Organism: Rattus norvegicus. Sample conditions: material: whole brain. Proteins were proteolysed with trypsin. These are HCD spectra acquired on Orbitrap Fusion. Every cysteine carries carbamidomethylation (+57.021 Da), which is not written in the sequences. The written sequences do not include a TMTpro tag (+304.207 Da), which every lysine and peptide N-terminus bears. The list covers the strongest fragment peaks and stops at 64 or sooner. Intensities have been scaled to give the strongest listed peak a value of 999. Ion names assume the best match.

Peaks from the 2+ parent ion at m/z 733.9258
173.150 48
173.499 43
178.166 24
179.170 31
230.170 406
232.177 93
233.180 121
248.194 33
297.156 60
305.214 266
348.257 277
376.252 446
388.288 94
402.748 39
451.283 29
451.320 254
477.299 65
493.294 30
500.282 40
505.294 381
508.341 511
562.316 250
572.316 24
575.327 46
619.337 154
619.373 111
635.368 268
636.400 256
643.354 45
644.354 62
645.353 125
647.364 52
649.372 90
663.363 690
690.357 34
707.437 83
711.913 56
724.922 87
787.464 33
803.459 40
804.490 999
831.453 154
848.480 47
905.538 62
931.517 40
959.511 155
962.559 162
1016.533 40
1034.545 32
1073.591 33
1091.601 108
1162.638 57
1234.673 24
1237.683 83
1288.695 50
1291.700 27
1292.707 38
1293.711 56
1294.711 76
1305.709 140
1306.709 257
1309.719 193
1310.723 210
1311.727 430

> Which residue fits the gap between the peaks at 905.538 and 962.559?
Taking the difference yields 57.021, in agreement with glycine (G), residue mass 57.021.

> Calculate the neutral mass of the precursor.
The m/z less the proton mass (1.00728), all multiplied by 2, is 1465.837 Da.

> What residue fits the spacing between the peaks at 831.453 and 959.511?
The gap is 128.058, which matches glutamine (Q), residue mass 128.059.

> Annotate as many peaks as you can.
y5	804.490
b4	663.363
y2	508.341
b1	376.252
b2	505.294
a1	348.257
a4	635.368
tag ion	305.214
y3	636.400
y1	451.320
b3	562.316
y7	962.559
b7	959.511
b6	831.453
b4-H2O	645.353
y3-NH3	619.373
y8	1091.601
parent-H2O++	724.922
y4	707.437
a2	477.299
y6	905.538
internal PAQ	297.156
a6	803.459
b8	1016.533
a7	931.517
y5++	402.748
y5-NH3	787.464
y8-H2O	1073.591

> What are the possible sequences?
AEGTPAQGK
Conf.: very strong

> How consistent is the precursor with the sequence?
The computed m/z is 733.9266; the error is therefore -1.0 ppm.

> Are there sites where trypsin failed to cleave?
Zero.